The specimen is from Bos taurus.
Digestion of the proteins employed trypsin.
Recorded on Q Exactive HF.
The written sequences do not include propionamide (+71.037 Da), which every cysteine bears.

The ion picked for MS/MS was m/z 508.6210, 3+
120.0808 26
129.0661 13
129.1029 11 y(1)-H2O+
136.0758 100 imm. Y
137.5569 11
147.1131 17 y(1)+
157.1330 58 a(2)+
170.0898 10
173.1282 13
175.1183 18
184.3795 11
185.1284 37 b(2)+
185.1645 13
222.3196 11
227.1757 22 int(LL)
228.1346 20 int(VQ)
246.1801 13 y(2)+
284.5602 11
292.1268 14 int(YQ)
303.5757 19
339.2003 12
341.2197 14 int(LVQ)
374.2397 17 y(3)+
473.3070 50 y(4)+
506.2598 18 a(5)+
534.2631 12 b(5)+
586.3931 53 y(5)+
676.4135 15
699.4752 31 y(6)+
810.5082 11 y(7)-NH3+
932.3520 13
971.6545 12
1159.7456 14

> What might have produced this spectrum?
ALEGYYQLLVQVK
Certainty: near certain

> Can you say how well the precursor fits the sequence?
Theoretical m/z = 508.6205, thus error = +1.1 ppm.

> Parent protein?
Cadherin-16 (CDH16, Q5E9G7), residues 202 to 214.